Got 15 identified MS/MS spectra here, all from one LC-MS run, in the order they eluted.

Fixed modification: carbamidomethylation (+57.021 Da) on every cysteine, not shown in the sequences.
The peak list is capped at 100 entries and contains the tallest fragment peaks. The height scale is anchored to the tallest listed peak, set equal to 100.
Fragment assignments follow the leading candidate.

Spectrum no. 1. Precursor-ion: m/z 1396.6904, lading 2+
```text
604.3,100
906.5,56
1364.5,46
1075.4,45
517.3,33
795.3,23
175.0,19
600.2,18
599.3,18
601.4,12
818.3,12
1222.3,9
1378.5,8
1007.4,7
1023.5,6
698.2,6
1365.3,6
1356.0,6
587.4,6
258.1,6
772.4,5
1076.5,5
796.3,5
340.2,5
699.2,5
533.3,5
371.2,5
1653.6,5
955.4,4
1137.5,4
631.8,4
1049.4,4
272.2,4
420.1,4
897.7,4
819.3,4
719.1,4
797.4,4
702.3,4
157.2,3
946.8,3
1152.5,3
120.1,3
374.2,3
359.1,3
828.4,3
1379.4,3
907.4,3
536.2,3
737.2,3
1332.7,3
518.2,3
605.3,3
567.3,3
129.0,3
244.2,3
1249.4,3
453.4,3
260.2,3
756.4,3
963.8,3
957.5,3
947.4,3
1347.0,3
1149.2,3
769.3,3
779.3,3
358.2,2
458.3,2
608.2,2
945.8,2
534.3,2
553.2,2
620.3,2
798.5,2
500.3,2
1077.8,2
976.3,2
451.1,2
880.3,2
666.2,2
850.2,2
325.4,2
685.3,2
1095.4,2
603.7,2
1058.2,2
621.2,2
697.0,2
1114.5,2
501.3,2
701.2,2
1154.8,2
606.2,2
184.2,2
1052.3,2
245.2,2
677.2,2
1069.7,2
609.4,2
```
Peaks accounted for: y5 at 604.3, y16^2 at 906.5, y9 at 1075.4, y1 at 175.0, y7 at 818.3, y9 iso1 at 1076.5, y4 at 533.3, b11 at 1137.5, y3 at 420.1, y7 iso1 at 819.3, imm F at 120.1, a5 at 536.2, y5 iso1 at 605.3, y8 at 947.4, b8 at 779.3, b4 at 451.1, y6-H2O at 701.2
Best match: VM(ox)GFIGGTSDRPAPISDKEVDAIMNR 0.99
Monoisotopic mass: 2791.3633 Da

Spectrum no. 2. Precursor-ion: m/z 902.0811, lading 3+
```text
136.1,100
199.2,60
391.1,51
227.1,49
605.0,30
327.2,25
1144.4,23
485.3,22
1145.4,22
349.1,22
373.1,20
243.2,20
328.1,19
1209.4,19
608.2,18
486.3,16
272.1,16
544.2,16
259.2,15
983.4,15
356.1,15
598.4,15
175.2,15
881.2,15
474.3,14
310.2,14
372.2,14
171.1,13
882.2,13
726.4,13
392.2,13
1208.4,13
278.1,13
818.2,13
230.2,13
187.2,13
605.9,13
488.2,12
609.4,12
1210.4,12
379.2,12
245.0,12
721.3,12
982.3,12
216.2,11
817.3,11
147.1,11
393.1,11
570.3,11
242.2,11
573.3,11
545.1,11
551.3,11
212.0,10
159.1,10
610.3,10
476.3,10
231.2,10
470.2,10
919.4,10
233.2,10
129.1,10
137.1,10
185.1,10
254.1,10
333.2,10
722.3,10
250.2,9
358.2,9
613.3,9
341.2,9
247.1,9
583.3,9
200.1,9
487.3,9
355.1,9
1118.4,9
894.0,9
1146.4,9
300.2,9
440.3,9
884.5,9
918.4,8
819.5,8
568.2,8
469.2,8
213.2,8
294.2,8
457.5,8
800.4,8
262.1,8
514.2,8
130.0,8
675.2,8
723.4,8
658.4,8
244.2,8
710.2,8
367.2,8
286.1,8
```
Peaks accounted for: imm Y at 136.1, a2 at 199.2, y3 at 391.1, b2 at 227.1, y10^2 at 605.0, y3-H2O at 373.1, y5 at 608.2, b3 at 356.1, b5 at 598.4, y7 at 881.2, b6 at 726.4, y3 iso1 at 392.2, y10 at 1208.4, y6 at 721.3, y8 at 982.3, y1 at 147.1, a5 at 570.3, y4 at 551.3, y1-H2O at 129.1, b9 at 1118.4, y2 at 294.2, b11-H2O^2 at 658.4
Best match: LLEEIQTQYTNYPETCLGCPM(ox)K 0.99
Monoisotopic mass: 2703.2230 Da
Source protein: Putative radical SAM superfamily protein 1 (SPN3US_0163, G5DEQ6)

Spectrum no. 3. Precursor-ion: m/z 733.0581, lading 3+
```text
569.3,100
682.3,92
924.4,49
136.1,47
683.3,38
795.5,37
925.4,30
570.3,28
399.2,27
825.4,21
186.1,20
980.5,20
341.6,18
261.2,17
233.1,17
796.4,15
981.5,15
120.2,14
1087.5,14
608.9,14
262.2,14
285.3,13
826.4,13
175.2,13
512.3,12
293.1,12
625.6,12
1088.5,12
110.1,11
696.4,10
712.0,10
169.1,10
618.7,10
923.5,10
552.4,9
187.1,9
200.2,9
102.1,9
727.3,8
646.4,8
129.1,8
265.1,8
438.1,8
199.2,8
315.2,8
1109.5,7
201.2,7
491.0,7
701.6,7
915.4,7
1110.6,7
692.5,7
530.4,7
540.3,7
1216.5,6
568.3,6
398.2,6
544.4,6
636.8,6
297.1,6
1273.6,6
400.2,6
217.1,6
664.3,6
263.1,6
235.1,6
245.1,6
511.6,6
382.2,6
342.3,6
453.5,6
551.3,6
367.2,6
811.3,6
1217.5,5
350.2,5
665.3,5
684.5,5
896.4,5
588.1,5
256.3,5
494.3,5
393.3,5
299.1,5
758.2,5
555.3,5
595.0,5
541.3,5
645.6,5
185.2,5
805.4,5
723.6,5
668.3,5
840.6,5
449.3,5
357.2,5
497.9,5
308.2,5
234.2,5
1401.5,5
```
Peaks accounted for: y5 at 569.3, y6 at 682.3, b9 at 924.4, imm Y at 136.1, y6 iso1 at 683.3, y7 at 795.5, b9 iso1 at 925.4, y5 iso1 at 570.3, y3 at 399.2, b8 at 825.4, y9 at 980.5, y6^2 at 341.6, b2 at 261.2, a2 at 233.1, y7 iso1 at 796.4, y9 iso1 at 981.5, imm F at 120.2, b10 at 1087.5, b11^2 at 608.9, y5^2 at 285.3, b8 iso1 at 826.4, y1 at 175.2, y4 at 512.3, b10 iso1 at 1088.5, imm H at 110.1, b7 at 696.4, y8 at 923.5, y3^2 at 200.2, y10 at 1109.5, a5 at 540.3, b5 at 568.3, y7^2 at 398.2, b10^2 at 544.4, y11^2 at 636.8, b12 at 1273.6, y3 iso1 at 400.2, y2-NH3 at 245.1, y3-NH3 at 382.2, y4-H2O at 494.3, y10^2 at 555.3
Best match: LFLGHGAEVYEGQIIGIHSR via the M+1 peak 0.90
Monoisotopic mass: 2195.1487 Da

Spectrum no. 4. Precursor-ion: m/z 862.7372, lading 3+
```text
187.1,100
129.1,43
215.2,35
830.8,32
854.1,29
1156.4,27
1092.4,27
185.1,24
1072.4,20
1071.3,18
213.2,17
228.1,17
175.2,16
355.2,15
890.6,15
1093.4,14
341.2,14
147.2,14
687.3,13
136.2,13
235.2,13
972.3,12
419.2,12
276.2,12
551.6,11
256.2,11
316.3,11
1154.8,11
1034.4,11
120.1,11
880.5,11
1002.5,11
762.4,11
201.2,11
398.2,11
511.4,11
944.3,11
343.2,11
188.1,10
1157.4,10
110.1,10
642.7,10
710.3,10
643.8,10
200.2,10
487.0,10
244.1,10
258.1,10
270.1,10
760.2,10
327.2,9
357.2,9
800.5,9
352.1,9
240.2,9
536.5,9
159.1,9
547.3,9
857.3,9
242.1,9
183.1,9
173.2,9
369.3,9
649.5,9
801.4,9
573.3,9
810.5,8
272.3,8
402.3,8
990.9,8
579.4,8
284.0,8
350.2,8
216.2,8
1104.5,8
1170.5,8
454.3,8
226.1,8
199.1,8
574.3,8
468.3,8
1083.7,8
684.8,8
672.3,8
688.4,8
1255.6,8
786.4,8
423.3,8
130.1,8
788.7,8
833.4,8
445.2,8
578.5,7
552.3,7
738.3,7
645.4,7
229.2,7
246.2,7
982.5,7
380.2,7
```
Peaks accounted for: a2 at 187.1, b2 at 215.2, y9 at 1156.4, y1 at 175.2, b4-H2O at 355.2, y14^2 at 890.6, imm Y at 136.2, y3 at 419.2, b3 at 316.3, imm F at 120.1, y7 at 944.3, y9 iso1 at 1157.4, y5 at 710.3, y12^2 at 760.2, y4 at 547.3, y13^2 at 833.4
Best match: TLTGM(ox)SSINFSFKPDAYYQPM(ox)R 0.99
Monoisotopic mass: 2585.1930 Da
Source protein: Putative tail sheath protein (SPN3US_0256, G5DEZ9)

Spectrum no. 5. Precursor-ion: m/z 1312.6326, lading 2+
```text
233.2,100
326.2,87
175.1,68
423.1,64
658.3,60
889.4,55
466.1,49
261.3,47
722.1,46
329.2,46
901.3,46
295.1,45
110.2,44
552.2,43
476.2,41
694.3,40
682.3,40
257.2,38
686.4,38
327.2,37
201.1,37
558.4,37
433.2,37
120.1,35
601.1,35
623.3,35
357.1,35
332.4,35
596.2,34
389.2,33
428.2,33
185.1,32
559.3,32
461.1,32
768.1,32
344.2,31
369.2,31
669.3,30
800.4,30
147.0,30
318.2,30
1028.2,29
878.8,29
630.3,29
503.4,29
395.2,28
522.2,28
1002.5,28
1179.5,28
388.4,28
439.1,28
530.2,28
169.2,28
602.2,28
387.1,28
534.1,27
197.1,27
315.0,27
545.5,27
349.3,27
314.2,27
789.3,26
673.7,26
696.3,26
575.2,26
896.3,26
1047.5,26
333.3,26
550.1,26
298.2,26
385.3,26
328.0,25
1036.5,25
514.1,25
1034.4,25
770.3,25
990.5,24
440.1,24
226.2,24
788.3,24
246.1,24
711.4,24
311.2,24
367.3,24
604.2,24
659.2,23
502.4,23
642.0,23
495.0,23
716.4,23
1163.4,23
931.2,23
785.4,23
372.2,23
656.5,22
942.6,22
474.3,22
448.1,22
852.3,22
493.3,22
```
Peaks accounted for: b3 at 423.1, y9 at 889.4, b2 at 295.1, b4 at 552.2, b5 at 623.3, y1 at 147.0, y10 at 1002.5, b4-H2O at 534.1, y3-NH3 at 314.2, y6 at 604.2, b11 at 1163.4, b8-NH3 at 931.2
Best match: FM(ox)QEAVPEGTGGMSAIIGLDDASIAK 0.90
Monoisotopic mass: 2623.2510 Da

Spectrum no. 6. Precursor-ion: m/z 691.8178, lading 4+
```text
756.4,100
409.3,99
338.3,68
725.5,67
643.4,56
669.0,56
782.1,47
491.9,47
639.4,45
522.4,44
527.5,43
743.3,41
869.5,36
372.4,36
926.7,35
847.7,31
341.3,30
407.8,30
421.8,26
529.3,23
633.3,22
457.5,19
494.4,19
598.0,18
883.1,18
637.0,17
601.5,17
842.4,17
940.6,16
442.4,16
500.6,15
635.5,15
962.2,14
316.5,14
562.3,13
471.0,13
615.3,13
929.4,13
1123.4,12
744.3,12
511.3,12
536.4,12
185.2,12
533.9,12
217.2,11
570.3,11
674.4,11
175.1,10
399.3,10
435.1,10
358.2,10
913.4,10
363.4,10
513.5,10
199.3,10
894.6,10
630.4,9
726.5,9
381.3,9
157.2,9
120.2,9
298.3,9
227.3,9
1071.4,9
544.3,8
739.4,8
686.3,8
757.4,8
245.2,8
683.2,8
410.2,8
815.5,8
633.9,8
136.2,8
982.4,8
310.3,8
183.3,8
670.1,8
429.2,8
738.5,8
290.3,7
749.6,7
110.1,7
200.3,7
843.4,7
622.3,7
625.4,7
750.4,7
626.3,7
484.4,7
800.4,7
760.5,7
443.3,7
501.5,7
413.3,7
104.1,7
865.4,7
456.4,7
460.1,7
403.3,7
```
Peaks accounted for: y13^2 at 725.5, y14^2 at 782.1, b7 at 743.3, b7^2 at 372.4, y17^2 at 926.7, y15^2 at 847.7, b8^2 at 421.8, y11^2 at 633.3, b9^2 at 457.5, y16^2 at 883.1, b8 at 842.4, y18^2 at 962.2, y9^2 at 562.3, b6 at 615.3, y7 at 929.4, y9 at 1123.4, b7 iso1 at 744.3, b11^2 at 536.4, y8^2 at 533.9, y4 at 570.3, y1 at 175.1, b9 at 913.4, y1-H2O at 157.2, imm F at 120.2, b11 at 1071.4, b5 at 544.3, b10-H2O at 982.4, imm H at 110.1, b8 iso1 at 843.4, y6 at 800.4, imm M at 104.1
Best match: TM(ox)SHAAQVASAMILAAAGHEDDFM(ox)TR 0.99
Monoisotopic mass: 2763.2415 Da
Source protein: Putative major capsid protein (SPN3US_0075, G5DEG8)

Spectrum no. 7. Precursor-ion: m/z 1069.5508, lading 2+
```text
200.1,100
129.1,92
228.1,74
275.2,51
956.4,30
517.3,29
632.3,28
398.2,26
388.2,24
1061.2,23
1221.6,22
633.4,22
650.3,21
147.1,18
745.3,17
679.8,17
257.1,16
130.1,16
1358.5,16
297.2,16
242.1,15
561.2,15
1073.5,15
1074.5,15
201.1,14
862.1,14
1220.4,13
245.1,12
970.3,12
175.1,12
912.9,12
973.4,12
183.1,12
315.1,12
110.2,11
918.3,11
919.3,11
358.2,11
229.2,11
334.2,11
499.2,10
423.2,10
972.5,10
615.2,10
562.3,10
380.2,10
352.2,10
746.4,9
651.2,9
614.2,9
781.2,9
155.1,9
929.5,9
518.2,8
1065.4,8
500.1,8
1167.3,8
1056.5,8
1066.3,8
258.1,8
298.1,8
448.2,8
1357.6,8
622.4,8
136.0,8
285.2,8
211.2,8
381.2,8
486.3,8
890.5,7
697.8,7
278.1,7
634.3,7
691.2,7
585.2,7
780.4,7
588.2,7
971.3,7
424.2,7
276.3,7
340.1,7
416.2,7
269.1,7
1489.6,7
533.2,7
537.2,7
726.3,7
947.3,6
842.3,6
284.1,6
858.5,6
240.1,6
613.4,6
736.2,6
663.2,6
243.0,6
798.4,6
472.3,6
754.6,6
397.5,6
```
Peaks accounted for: a2 at 200.1, y1-H2O at 129.1, b2 at 228.1, y2 at 275.2, y4 at 517.3, y5 at 632.3, b4-H2O at 398.2, y3 at 388.2, b6 at 650.3, y1 at 147.1, y2-H2O at 257.1, b3-H2O at 297.2, b5-H2O at 561.2, y9 at 1073.5, y14^2 at 862.1, b3 at 315.1, b8 at 918.3, y8 at 972.5, y5-NH3 at 615.2, b6 iso1 at 651.2, b7 at 781.2, y4 iso1 at 518.2, b9 at 1065.4, y9-NH3 at 1056.5, y11 at 1357.6, a6 at 622.4, imm Y at 136.0, b2-NH3 at 211.2, a8 at 890.5, y13^2 at 780.4, b4 at 416.2, b13-NH3 at 1489.6, b9^2 at 533.2, y9^2 at 537.2, y7 at 858.5
Best match: NISTYAMHFTNLLDELKK 0.99
Monoisotopic mass: 2137.0878 Da
Source protein: Uncharacterized protein (SPN3US_0022, G5DEB5)

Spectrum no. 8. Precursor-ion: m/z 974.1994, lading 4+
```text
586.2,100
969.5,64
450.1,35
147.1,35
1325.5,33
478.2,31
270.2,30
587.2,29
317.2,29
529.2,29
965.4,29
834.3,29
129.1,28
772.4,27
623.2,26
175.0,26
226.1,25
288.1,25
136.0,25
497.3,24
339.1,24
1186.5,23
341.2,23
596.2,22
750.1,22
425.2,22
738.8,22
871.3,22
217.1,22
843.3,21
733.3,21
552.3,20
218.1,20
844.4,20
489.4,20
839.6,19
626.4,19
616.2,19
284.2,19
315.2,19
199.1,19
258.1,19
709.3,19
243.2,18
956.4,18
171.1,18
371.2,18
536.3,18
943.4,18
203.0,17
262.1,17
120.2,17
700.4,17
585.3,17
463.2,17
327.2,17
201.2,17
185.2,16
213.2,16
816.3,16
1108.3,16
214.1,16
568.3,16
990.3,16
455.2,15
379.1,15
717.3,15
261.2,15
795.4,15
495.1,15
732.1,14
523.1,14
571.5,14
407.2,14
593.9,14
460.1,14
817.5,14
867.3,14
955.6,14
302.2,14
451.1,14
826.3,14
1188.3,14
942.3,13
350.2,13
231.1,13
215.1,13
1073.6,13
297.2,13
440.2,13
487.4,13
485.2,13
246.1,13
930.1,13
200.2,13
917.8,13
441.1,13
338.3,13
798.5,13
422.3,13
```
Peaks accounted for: y6 at 586.2, y1 at 147.1, b5 at 478.2, y6 iso1 at 587.2, y3 at 317.2, y8 at 834.3, y1-H2O at 129.1, imm Y at 136.0, b12 or b24^2 at 1186.5, y7 at 733.3, y2 at 218.1, y5 at 489.4, b4 at 315.2, b3 at 258.1, b10-H2O at 956.4, b8 or y8-H2O at 816.3, y6-H2O at 568.3, b11 at 1073.6, b4-H2O at 297.2
Best match: TGVGYPQLSAVIECADAAHGLGGM(ox)IVSDGGCTM(ox)PGDVAK 0.90
Monoisotopic mass: 3892.7740 Da

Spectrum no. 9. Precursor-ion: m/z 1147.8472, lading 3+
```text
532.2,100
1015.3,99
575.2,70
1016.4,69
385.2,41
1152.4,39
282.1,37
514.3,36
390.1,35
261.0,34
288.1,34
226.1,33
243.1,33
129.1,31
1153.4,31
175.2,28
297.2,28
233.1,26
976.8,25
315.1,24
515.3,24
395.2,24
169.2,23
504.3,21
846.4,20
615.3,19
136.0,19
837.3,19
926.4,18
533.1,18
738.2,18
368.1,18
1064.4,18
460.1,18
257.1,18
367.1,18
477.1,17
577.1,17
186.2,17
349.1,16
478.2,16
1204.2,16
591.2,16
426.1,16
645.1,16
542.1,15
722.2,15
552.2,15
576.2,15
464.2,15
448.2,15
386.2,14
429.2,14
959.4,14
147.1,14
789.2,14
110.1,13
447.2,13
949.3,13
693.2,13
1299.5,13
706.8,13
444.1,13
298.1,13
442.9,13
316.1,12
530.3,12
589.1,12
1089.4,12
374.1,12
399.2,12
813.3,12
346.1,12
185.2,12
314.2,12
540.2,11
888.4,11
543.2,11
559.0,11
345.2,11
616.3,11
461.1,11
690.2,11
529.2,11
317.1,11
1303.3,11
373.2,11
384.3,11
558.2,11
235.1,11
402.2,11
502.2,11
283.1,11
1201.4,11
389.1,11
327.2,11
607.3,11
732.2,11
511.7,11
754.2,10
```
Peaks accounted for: y9 or b17^2 at 1015.3, b5 or y5 at 575.2, y10 at 1152.4, b3 at 390.1, b2 at 261.0, y2 at 288.1, b2-H2O at 243.1, y10 iso1 at 1153.4, y1 at 175.2, y7^2 at 395.2, y4 at 504.3, y14^2 at 846.4, imm Y at 136.0, b7 at 837.3, b6 at 738.2, y20^2 at 1204.2, y7 at 789.2, imm H at 110.1, b4 at 447.2, y11 at 1299.5, y18^2 at 1089.4, y3-H2O at 399.2, y6 at 690.2, y22^2 at 1303.3
Best match: MEEGQYVVVDNDENEFMLFHPEVDASEIR 0.99
Monoisotopic mass: 3440.5177 Da
Source protein: Uncharacterized protein (SPN3US_0110, G5DEK3)

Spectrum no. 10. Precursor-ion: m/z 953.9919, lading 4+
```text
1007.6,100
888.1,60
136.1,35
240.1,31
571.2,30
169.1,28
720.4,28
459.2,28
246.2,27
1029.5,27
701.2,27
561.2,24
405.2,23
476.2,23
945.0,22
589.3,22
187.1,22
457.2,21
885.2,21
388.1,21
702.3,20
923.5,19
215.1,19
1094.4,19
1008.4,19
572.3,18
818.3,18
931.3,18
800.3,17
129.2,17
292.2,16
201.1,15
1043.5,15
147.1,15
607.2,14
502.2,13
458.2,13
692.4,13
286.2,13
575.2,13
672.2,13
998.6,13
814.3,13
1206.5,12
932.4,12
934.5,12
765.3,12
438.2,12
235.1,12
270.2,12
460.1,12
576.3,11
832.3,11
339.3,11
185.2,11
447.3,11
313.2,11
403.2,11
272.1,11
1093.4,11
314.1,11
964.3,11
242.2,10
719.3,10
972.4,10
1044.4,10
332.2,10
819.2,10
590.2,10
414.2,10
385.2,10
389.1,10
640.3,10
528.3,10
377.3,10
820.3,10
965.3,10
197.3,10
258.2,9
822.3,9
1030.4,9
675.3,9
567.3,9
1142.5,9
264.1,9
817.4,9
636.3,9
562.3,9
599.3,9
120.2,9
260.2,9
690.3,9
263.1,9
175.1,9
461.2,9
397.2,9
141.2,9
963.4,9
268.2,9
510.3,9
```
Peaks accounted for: y20^2 at 1007.6, y26^3 or y17^2 at 888.1, imm Y at 136.1, y5 or b5-H2O at 571.2, b6 at 720.4, b4-NH3 at 459.2, y2 at 246.2, b3 at 405.2, b4 at 476.2, b5 at 589.3, y4-NH3 at 457.2, b3-NH3 at 388.1, y18^2 at 923.5, y10 at 1043.5, y1 at 147.1, a6 at 692.4, b4-NH3 iso1 at 460.1, b9-NH3 at 972.4, y10 iso1 at 1044.4, b5 iso1 at 590.2, a2 at 264.1, b7 at 817.4
Best match: QYIAIMPGDYQGTVYVPAAPGSLTLYGTGEKPIDVK 0.90
Monoisotopic mass: 3811.9383 Da

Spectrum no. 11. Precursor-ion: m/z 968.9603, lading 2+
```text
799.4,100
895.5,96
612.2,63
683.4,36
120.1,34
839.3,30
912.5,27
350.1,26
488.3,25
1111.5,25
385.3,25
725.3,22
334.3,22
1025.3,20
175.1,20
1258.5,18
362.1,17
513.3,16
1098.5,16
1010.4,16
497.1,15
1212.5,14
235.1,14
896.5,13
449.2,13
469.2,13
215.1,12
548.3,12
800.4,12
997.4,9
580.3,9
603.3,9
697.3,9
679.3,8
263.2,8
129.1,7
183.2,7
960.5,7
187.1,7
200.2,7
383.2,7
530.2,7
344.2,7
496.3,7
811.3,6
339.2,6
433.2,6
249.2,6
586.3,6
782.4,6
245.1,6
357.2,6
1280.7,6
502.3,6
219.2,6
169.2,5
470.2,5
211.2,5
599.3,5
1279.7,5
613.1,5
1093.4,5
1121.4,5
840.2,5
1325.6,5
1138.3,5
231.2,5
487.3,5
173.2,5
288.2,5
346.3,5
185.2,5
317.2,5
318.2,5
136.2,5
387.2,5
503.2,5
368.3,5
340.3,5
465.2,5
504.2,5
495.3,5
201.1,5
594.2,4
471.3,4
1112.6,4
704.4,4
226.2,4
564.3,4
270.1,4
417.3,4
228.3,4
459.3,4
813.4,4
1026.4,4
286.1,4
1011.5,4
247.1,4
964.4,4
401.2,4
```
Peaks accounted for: y8 at 895.5, y6 at 683.4, imm F at 120.1, y10 at 1111.5, y3 at 385.3, a3 at 334.3, y1 at 175.1, y11 at 1258.5, b3 at 362.1, y4 at 513.3, y9 at 1010.4, y8 iso1 at 896.5, b2 at 215.1, b5 at 548.3, b6 at 679.3, a2 at 187.1, b5-H2O at 530.2, b3-H2O at 344.2, y4-NH3 at 496.3, b4 at 433.2, y10-H2O at 1093.4, b10-H2O at 1121.4, y2 at 288.2, y3-NH3 at 368.3, y4-H2O at 495.3, y10 iso1 at 1112.6, y9 iso1 at 1011.5
Best match: VDFADMFTDPDGIQPLR 0.99
Monoisotopic mass: 1935.9037 Da
Source protein: Putative virion structural protein 11 (SPN3US_0140, G5DEN3)

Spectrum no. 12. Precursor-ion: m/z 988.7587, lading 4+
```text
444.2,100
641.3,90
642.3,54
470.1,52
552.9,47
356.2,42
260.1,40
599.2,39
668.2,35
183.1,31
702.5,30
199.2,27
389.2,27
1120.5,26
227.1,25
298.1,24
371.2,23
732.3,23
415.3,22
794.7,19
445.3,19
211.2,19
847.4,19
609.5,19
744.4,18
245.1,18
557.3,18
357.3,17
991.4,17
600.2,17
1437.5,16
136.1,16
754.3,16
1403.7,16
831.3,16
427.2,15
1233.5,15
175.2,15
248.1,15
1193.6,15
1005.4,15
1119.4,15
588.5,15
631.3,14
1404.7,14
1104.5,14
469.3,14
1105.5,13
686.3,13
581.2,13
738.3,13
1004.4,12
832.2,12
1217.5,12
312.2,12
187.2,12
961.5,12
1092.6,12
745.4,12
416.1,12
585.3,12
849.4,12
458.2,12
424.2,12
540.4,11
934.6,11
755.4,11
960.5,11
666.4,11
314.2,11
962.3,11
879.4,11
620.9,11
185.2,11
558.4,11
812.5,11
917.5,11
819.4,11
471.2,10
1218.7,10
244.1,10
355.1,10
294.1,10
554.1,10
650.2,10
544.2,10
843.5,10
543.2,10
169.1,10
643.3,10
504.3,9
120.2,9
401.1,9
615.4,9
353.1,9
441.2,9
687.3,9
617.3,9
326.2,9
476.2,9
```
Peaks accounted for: y4 at 444.2, b5 at 470.1, b6 at 599.2, b7-H2O at 668.2, a2 at 183.1, y13^2 at 702.5, b3 at 298.1, y4 iso1 at 445.3, y5 at 557.3, y9 at 991.4, b6 iso1 at 600.2, imm Y at 136.1, y13 at 1403.7, b8-H2O at 831.3, y4-NH3 at 427.2, y2 at 248.1, y11 at 1193.6, y13 iso1 at 1404.7, b7 at 686.3, b6-H2O at 581.2, y10 at 1092.6, y8 at 934.6, y17^2 or y8-NH3 at 917.5, y7 at 819.4, b5 iso1 at 471.2, b4 at 355.1
Best match: (pyro)-QVSGDESYLDAAPLAELHAPAGM(ox)ILPITTGDYVIPVTK 0.99
Monoisotopic mass: 3950.9863 Da

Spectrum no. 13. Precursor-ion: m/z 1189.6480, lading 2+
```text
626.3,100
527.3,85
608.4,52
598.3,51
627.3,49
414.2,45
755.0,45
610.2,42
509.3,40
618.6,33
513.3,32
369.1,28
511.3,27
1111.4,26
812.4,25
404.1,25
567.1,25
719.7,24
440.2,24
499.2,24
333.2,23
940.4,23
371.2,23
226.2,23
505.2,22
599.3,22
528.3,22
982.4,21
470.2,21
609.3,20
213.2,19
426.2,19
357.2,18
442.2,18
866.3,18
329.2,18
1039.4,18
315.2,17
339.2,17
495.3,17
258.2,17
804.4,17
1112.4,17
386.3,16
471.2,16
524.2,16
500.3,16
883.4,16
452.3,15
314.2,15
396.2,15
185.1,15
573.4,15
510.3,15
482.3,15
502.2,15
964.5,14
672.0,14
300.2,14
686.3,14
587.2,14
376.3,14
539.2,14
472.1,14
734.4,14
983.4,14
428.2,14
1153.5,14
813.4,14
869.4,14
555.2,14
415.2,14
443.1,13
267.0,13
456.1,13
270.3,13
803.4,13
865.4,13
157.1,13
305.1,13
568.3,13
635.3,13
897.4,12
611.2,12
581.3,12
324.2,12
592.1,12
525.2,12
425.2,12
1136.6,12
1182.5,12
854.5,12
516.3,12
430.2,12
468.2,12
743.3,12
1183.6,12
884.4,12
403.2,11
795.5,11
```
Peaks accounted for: y6 at 618.6, b4 at 404.1, b5 at 567.1, b3 at 333.2, y9 at 940.4, y5 at 505.2, y10 at 1039.4, b3-H2O at 315.2, a5 at 539.2, b7-NH3 at 734.4, y8 at 803.4, b8 at 865.4, y3 or a3 at 305.1
Best match: FANAYLANITFLVHNALSLGTK 0.90
Monoisotopic mass: 2377.2794 Da
Source protein: Uncharacterized protein (SPN3US_0078, G5DEH1)

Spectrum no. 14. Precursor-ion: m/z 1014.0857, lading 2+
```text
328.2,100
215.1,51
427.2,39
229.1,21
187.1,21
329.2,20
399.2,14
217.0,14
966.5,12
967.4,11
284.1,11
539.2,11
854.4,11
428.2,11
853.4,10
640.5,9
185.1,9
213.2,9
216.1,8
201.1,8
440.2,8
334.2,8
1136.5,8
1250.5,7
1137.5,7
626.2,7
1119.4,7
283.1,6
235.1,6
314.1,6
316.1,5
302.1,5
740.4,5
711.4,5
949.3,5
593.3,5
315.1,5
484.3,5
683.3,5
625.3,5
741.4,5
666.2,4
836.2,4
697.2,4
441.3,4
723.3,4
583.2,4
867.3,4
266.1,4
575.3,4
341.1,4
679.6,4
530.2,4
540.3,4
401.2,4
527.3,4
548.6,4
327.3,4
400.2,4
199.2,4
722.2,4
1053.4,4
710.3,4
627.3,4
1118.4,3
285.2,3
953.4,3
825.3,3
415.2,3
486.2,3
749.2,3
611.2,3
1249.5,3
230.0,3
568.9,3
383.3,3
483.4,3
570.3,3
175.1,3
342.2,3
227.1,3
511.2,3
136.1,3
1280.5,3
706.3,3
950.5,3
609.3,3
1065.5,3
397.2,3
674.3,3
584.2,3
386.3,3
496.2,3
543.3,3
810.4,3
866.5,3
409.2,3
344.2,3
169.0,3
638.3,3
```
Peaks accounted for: b3 at 328.2, b2 at 215.1, b4 at 427.2, a2 at 187.1, a4 at 399.2, y2-H2O at 217.0, b4 iso1 at 428.2, y3 at 334.2, y2 at 235.1, y3-H2O at 316.1, b6-H2O at 593.3, y5-H2O at 530.2, b7 at 710.3, b6 at 611.2, b9 at 866.5, b4-H2O at 409.2
Best match: TLLVPSVGVVSNILSTIVES 0.90
Monoisotopic mass: 2026.1562 Da
Source protein: Uncharacterized protein (SPN3US_0033, G5DEC6)

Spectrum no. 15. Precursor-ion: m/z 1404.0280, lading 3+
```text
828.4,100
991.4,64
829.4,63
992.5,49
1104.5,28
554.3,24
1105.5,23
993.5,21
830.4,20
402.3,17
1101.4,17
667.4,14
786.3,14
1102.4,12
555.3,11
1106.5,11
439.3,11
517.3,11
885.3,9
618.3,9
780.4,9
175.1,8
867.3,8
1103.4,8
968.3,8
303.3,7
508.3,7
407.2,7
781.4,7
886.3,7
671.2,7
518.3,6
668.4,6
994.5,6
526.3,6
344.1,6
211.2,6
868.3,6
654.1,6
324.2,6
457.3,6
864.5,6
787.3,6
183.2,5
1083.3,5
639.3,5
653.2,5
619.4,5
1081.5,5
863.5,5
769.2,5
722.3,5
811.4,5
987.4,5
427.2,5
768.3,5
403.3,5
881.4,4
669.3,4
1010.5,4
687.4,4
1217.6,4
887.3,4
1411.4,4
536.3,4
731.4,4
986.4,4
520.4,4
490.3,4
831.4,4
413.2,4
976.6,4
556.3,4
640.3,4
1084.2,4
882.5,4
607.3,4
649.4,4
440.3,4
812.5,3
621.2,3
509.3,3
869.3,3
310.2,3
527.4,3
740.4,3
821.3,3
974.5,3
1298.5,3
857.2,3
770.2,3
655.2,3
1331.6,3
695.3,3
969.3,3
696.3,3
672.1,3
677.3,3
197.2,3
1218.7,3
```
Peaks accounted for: y7 at 828.4, y8 at 991.4, y7 iso1 at 829.4, y8 iso1 at 992.5, y9 at 1104.5, y9 iso1 at 1105.5, y3 at 402.3, b10 at 1101.4, b7 at 786.3, b10 iso1 at 1102.4, y4 at 517.3, b8 at 885.3, y5 at 618.3, y1 at 175.1, b8-H2O at 867.3, y2 at 303.3, b5 at 508.3, b4 at 407.2, b8 iso1 at 886.3, b6 at 671.2, b8-H2O iso1 at 868.3, b7 iso1 at 787.3, b6-H2O at 653.2, y7-NH3 at 811.4, b7-H2O at 768.3, y3 iso1 at 403.3, y6 at 731.4, b9 at 986.4, y8-NH3 at 974.5, b6 iso1 at 672.1
Best match: M(ox)GSDTYDVTDPVIPILDDILTEAADTTNIIYPLTDVQR 0.90
Monoisotopic mass: 4209.0563 Da
Source protein: Putative virion structural protein 9 (SPN3US_0082, G5DEH5)

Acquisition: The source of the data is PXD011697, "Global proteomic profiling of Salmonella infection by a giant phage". Sample organism: Salmonella phage SPN3US. The proteins had been digested by trypsin. Mass spectrometer: Orbitrap Fusion Lumos. The fragment scans are low resolution (about ±0.5 m/z).